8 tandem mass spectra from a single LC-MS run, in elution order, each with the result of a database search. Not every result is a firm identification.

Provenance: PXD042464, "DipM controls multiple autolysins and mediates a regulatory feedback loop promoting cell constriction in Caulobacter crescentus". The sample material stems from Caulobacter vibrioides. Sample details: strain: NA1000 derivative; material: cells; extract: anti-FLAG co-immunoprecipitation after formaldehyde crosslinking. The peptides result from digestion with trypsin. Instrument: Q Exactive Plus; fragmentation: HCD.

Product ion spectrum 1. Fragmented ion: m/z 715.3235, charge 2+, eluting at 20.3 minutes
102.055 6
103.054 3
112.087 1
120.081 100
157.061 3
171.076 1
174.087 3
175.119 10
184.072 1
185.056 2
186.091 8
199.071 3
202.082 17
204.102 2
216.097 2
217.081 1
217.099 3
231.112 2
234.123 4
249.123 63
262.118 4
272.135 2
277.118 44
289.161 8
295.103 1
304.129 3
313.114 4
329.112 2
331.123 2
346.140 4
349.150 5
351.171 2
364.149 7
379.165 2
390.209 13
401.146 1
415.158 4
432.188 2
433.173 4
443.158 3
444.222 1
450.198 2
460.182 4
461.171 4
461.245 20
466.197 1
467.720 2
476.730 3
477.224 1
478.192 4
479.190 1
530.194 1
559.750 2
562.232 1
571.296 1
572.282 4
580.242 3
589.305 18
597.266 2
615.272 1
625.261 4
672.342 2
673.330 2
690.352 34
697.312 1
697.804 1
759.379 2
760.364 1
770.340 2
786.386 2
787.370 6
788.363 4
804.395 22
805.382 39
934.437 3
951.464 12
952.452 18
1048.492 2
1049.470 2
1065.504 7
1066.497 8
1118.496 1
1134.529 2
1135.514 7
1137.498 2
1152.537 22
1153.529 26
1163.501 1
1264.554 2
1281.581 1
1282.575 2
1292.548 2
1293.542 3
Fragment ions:
175.12	y(1)
289.16	y(2)
390.21	y(3)
461.25	y(4)
589.31	y(5)
690.35	y(6)
804.40	y(7)
951.46	y(8)
1065.50	y(9)
1152.54	y(10)
1281.58	y(11)
277.12	b(2)
364.15	b(3)
478.19	b(4)
625.26	b(5)
272.14	y(2)-NH3
444.22	y(4)-NH3
571.30	y(5)-H2O
572.28	y(5)-NH3
672.34	y(6)-H2O
673.33	y(6)-NH3
786.39	y(7)-H2O
787.37	y(7)-NH3
934.44	y(8)-NH3
467.72	y(8)-NH3²⁺
1134.53	y(10)-H2O
1135.51	y(10)-NH3
1264.55	y(11)-NH3
346.14	b(3)-H2O
460.18	b(4)-H2O
249.12	a(2)
450.20	a(4)
597.27	a(5)
174.09	internal SN-CO
184.07	internal SN-H2O
199.07	internal ES-H2O
202.08	internal SN
216.10	internal NT
217.08	internal ES
234.12	internal NF-CO
262.12	internal NF
313.11	internal ESN-H2O
331.12	internal ESN
349.15	internal SNF
102.06	E immonium
112.09	R-NH3 immonium
120.08	F immonium
1282.58	y(11) iso1
Best match: FESNFNTQATNR at M+1 [80%]; or FESNFN[+0.9840]TQATNR [10%]
The 1 Da shift has two readings: isotope or deamidation.
From protein: Lysozyme C (LYZ, P00698)
Position in protein: 52-63

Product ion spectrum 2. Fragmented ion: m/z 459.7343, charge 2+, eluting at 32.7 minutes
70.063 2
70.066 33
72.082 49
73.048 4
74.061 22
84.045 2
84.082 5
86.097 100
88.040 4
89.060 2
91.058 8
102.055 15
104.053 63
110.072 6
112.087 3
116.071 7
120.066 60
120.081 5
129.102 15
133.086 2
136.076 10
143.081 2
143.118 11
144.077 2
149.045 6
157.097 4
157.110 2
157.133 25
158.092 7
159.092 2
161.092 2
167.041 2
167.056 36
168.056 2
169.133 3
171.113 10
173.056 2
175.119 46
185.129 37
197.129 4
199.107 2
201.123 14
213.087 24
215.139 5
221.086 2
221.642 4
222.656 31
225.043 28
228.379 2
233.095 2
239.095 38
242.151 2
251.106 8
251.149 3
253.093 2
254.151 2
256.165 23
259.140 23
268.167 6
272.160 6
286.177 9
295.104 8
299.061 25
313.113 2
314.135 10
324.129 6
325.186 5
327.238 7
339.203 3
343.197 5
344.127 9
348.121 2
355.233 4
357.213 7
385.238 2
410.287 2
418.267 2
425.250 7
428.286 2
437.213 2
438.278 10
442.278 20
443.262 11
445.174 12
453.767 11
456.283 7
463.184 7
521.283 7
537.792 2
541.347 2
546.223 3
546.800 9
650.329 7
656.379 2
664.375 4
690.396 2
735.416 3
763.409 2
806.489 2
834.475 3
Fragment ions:
120.07	y(1)
251.11	y(2)
463.18	y(4)
185.13	b(2)
256.17	b(3)
355.23	b(4)
456.28	b(5)
102.06	y(1)-H2O
233.10	y(2)-H2O
348.12	y(3)-H2O
445.17	y(4)-H2O
546.22	y(5)-H2O
438.28	b(5)-H2O
157.13	a(2)
327.24	a(4)
428.29	a(5)
143.08	internal AA
143.12	internal AV-CO
171.11	internal AV
199.11	internal TP
201.12	internal VT
213.09	internal PD
242.15	internal AAV
254.15	internal AVT-H2O
272.16	internal AVT
314.14	internal TPD
343.20	internal AAVT
344.13	internal PDM
70.07	P immonium
72.08	V immonium
74.06	T immonium
86.10	L/I immonium
88.04	D immonium
104.05	M immonium
Best match: LAAVTPDMT [99%]
PTMs: none
Molecular formula: C39H67N9O14S
Calculated mass: 917.4528 Da
Mass error: +1.3 ppm
Explained intensity: 54%
From protein: 5-methyltetrahydropteroyltriglutamate--homocysteine methyltransferase (metE, Q9AAW1)
Position in protein: 420-428

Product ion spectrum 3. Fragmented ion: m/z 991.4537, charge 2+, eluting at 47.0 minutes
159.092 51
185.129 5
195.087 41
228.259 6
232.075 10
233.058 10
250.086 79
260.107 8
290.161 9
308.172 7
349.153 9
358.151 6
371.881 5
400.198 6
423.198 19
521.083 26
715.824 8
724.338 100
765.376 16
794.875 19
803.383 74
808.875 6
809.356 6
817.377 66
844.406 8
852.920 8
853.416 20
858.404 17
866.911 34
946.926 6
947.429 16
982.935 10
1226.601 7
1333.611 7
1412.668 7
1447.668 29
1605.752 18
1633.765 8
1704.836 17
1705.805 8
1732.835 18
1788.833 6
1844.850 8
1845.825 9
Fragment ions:
250.09	y(2)
349.15	y(3)
1844.85	y(16)
195.09	b(2)
308.17	b(3)
423.20	b(4)
1447.67	b(13)
724.34	b(13)²⁺
817.38	b(14)²⁺
866.91	b(15)²⁺
946.93	b(16)²⁺
232.08	y(2)-H2O
290.16	b(3)-H2O
715.82	b(13)-NH3²⁺
858.40	b(15)-NH3²⁺
982.94	precursor-NH3²⁺
260.11	internal VC[+57.0215]
358.15	internal GNW
400.20	internal NWV
159.09	W immonium
Best match: HGLDNYRGYSLGNWVC[+57.0215]A [99%]
PTMs: carbamidomethylation on C16
Molecular formula: C87H124N26O26S
Calculated mass: 1980.8901 Da
Mass error: +1.4 ppm
Explained intensity: 61%
From protein: Lysozyme C (LYZ, P00698)
Position in protein: 33-49

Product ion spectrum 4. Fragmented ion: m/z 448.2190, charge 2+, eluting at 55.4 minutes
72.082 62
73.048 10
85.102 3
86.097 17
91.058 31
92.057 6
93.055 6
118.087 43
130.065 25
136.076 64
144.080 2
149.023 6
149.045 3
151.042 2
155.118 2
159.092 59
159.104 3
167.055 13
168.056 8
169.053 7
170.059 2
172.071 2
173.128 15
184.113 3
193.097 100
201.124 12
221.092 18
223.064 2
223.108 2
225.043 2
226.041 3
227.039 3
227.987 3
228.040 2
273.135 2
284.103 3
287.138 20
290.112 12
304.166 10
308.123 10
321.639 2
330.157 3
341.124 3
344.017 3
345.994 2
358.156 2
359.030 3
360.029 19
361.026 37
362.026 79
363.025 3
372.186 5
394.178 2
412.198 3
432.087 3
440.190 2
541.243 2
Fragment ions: no ion series assigned
Best match: no peptide assigned

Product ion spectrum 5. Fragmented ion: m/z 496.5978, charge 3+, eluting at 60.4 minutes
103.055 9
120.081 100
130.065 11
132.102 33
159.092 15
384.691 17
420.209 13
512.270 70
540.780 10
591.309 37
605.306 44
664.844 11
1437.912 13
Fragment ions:
132.10	y(1)
384.69	b(6)²⁺
420.21	b(7)²⁺
512.27	b(9)²⁺
605.31	b(10)²⁺
120.08	F immonium
159.09	W immonium
Best match: RQDRPDAIAWFL [90%]
PTMs: none
Molecular formula: C68H102N20O18
Calculated mass: 1486.7681 Da
Mass error: +2.3 ppm
Explained intensity: 76%
From protein: Conserved hypothetical cytosolic protein (CCNA_03401, A0A0H3CET9)
Position in protein: 101-112

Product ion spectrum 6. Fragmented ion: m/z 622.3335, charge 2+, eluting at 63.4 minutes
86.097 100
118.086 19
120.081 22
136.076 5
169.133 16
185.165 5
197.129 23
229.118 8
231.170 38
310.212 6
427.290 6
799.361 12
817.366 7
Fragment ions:
118.09	y(1)
231.17	y(2)
427.29	y(4)
229.12	b(2)
817.37	b(8)
799.36	b(8)-H2O
169.13	internal PV-CO
197.13	internal PV
310.21	internal PVL
86.10	L/I immonium
120.08	F immonium
Best match: IDFGEGPTPVLV [85%]
PTMs: none
Molecular formula: C58H90N12O18
Calculated mass: 1242.6496 Da
Mass error: +2.3 ppm
Explained intensity: 96%
From protein: Fumarylacetoacetate hydrolase family protein (xylX, A0A0H3C4T2)
Position in protein: 20-31

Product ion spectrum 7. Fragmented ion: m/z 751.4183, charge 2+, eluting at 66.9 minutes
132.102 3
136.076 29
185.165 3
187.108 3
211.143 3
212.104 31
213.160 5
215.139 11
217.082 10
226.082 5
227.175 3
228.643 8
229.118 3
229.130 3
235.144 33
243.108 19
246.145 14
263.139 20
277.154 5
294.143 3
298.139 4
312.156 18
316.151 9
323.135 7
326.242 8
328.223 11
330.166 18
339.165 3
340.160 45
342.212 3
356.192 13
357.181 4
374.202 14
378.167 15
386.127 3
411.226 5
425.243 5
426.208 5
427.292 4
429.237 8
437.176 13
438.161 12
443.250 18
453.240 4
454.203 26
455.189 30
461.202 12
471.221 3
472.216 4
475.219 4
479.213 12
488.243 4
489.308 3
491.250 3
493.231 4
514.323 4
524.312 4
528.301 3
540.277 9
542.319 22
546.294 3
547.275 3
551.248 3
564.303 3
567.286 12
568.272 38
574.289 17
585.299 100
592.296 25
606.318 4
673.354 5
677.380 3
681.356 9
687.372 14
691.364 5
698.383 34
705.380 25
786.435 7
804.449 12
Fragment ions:
132.10	y(1)
246.15	y(2)
374.20	y(3)
488.24	y(4)
585.30	y(5)
698.38	y(6)
263.14	b(2)
378.17	b(3)
479.21	b(4)
592.30	b(5)
705.38	b(6)
804.45	b(7)
229.12	y(2)-NH3
356.19	y(3)-H2O
357.18	y(3)-NH3
471.22	y(4)-NH3
568.27	y(5)-NH3
681.36	y(6)-NH3
461.20	b(4)-H2O
574.29	b(5)-H2O
687.37	b(6)-H2O
786.44	b(7)-H2O
235.14	a(2)
564.30	a(5)
185.17	internal IV-CO
211.14	internal IP
212.10	internal PN
213.16	internal IV
215.14	internal TL
217.08	internal DT
227.18	internal LI
243.11	internal NQ
298.14	internal VDT-H2O
312.16	internal DTL-H2O
316.15	internal VDT
326.24	internal LIV
328.22	internal TLI
330.17	internal DTL
340.16	internal PNQ
427.29	internal TLIV
429.24	internal VDTL
443.25	internal DTLI
454.20	internal PNQN
136.08	Y immonium
Best match: YVDTLIVIPNQNL [99%]
PTMs: none
Molecular formula: C69H112N16O21
Calculated mass: 1500.8188 Da
Mass error: +2.2 ppm
Explained intensity: 77%
From protein: Cell division protein FtsZ (ftsZ, B8H080)
Position in protein: 160-172

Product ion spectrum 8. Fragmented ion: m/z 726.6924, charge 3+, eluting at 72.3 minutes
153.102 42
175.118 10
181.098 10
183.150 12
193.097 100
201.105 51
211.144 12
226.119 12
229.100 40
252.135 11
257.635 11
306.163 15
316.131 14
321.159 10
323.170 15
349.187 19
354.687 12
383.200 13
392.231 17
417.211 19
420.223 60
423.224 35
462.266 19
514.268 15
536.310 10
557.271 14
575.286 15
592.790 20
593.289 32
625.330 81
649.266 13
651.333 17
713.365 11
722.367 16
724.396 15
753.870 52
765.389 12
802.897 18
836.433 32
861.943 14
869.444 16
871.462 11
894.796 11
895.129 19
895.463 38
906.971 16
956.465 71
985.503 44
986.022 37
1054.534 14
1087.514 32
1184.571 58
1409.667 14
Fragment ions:
423.22	y(3)
536.31	y(4)
651.33	y(5)
722.37	y(6)
869.44	y(7)
956.47	y(8)
1087.51	y(9)
1184.57	y(10)
592.79	y(10)²⁺
1409.67	y(13)
753.87	y(14)²⁺
575.29	b(6)
557.27	b(6)-H2O
226.12	internal PGA
252.14	internal PPG
316.13	internal PMS
323.17	internal PPGA
349.19	internal PPPG
417.21	internal APTF
420.22	internal PPPGA
514.27	internal PTFAP
649.27	internal PMSFAD
Best match: SAPTFAPPPGAPMSFADIFEK [99%]
PTMs: none
Molecular formula: C102H148N22O29S
Calculated mass: 2177.0503 Da
Mass error: +2.3 ppm
Explained intensity: 41%
From protein: DegP/HtrA-family serine protease (CCNA_02846, A0A0H3CA51)
Position in protein: 47-67